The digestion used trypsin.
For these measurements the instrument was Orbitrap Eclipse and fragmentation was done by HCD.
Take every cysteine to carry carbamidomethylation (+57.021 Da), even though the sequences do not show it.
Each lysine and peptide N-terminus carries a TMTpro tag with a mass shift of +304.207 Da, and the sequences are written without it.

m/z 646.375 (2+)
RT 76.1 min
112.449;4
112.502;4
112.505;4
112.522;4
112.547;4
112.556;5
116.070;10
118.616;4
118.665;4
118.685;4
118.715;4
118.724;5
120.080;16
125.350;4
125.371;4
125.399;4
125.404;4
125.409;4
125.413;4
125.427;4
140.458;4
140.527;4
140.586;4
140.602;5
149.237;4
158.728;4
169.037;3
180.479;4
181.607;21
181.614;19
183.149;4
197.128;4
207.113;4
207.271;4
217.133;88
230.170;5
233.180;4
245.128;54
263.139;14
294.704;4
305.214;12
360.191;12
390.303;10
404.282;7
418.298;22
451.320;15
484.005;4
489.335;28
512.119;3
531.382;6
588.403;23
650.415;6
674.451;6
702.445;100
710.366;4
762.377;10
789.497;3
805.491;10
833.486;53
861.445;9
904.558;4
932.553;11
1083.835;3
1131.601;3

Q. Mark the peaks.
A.
mz,ion
116.070,y1 +P
263.139,y2 +F
360.191,y3 +P
418.298,b1 +L
489.335,b2 +A
588.403,b3 +V
702.445,b4 +N
833.486,b5 +M
932.553,b6 +V
245.128,y2-H2O
390.303,a1
674.451,a4
805.491,a5
904.558,a6
197.128,internal VP
120.080,immonium F
305.214,tag ion

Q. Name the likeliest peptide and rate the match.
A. LAVNMVPFP
Chance of being right: 99%
Runners-up: nothing close

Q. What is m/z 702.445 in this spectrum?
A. You are looking at b4 at m/z 702.445, which corresponds to the first 4 residues (LAVN), charge 1+.